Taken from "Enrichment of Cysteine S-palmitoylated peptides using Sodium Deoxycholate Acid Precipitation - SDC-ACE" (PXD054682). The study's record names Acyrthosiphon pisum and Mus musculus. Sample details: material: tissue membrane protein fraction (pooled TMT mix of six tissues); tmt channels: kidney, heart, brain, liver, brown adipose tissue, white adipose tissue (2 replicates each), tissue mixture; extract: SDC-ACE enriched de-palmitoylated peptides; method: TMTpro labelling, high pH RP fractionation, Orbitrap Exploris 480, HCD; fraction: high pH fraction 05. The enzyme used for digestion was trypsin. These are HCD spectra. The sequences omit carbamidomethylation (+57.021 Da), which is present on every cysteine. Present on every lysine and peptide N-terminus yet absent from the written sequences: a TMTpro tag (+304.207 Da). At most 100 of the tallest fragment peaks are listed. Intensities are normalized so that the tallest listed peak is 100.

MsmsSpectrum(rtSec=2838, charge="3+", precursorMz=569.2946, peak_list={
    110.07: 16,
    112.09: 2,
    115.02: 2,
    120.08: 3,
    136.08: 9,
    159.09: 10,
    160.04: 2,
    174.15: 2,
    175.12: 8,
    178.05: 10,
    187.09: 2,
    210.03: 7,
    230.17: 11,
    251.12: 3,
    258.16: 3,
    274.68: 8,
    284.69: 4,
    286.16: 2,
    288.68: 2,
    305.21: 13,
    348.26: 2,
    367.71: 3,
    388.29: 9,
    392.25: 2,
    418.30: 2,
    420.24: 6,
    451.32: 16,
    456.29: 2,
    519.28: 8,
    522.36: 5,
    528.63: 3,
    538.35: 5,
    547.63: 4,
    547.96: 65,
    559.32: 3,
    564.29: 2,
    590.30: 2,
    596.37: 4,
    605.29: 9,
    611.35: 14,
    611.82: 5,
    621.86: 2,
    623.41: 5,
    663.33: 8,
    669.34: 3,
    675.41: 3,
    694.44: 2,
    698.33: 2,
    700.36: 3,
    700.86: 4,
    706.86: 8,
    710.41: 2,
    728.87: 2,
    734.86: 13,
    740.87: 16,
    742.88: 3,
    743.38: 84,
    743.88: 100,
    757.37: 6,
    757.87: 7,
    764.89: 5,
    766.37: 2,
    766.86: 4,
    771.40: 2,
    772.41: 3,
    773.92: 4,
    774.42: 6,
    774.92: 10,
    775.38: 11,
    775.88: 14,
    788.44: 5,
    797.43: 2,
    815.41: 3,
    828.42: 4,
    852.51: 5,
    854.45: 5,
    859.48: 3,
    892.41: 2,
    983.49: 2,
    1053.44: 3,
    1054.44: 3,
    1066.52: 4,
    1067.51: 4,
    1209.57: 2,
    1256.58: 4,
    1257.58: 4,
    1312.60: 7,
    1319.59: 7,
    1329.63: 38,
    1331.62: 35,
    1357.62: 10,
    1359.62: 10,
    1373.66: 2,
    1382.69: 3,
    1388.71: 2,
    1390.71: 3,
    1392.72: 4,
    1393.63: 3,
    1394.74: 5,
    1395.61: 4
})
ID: DRM(ox)EGWCK
Probability: 90%
PTMs: oxidation on M3 | Chemical formula: C60[13C]14H118N16[15N]4O21S2 | Precursor error: +2.7 ppm | Share of listed intensity explained: 18% | Organism: Mus musculus | Observed mass: 1704.862 Da | Stretches of unproven order: none
Labelled peaks:
547.96	precursor-64^3
451.32	y1
611.35	y2
305.21	cleaved tag
159.09	imm. W
420.24	b1
854.45	y4
559.32	b2-17
797.43	y3
288.68	b2^2
983.49	y5
392.25	a1
112.09	imm. R-17
892.41	b5-17